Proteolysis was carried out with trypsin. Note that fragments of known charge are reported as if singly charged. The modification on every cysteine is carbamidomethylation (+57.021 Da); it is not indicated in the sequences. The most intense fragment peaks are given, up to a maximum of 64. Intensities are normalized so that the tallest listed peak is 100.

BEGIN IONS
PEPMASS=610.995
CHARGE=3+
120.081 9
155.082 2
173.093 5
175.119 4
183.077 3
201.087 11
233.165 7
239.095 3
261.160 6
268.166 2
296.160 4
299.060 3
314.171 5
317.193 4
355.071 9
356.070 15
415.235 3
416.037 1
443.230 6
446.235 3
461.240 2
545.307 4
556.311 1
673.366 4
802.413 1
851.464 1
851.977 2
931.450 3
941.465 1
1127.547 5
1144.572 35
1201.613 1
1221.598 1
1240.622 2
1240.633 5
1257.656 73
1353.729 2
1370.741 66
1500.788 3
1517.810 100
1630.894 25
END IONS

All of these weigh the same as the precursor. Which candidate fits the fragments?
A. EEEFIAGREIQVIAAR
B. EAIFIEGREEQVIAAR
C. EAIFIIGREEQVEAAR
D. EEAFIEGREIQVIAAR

EAIFIIGREEQVEAAR, listed as C. Matches among the b and y ions: 3 for A, 10 for B, 16 for C and 3 for D.

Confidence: 99%
Labelled peaks: {"y1": 175.119, "y3": 317.193, "y4": 446.235, "y5": 545.307, "y6": 673.366, "y7": 802.413, "y8": 931.450, "y10": 1144.572, "y11": 1257.656, "y12": 1370.741, "y13": 1517.810, "y14": 1630.894, "y15++": 851.464, "b2": 201.087, "b3": 314.171, "b4": 461.240, "y10-NH3": 1127.547, "y11-NH3": 1240.633, "y13-NH3": 1500.788, "b2-H2O": 183.077, "b3-H2O": 296.160, "b4-H2O": 443.230, "b5-H2O": 556.311, "a2": 173.093, "int. IF-CO": 233.165, "int. IF": 261.160, "F immonium": 120.081}